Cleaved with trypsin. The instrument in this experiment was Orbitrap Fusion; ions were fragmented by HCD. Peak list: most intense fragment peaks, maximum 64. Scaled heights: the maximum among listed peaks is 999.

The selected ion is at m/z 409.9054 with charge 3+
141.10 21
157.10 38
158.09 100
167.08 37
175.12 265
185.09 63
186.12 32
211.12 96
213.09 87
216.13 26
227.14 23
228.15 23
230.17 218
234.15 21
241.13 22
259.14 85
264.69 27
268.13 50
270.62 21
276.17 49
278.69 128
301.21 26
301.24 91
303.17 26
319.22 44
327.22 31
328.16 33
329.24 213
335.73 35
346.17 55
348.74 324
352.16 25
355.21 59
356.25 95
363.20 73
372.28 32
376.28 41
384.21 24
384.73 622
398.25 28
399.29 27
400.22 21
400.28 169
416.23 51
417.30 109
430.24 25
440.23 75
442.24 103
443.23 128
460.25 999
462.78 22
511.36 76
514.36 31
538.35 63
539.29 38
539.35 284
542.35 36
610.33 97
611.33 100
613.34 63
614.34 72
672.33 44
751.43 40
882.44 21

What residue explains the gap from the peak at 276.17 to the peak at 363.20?
The spacing of 87.03 matches serine (S), whose residue mass is 87.03.

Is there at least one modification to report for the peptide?
Yes. The peptide carries the following: a TMT 6/10/11-plex tag on the N-terminus.

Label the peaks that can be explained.
175.12  y1
276.17  y2
363.20  y3
460.25  y4
672.33  y6
329.24  b1
400.28  b2
278.69  b3^2+
327.22  b4^2+
384.73  b5^2+
158.09  y1-NH3
259.14  y2-NH3
346.17  y3-NH3
442.24  y4-H2O
443.23  y4-NH3
882.44  y8-NH3
539.35  b3-NH3
751.43  b5-NH3
301.24  a1
372.28  a2
157.10  internal PS-CO
167.08  internal PS-H2O
185.09  internal PS
213.09  internal PD
228.15  internal AR
440.23  internal ARPD
230.17  intact tag

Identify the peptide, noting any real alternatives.
(+229.16)-VARPDPSTR
Match confidence: secure
Other candidates: none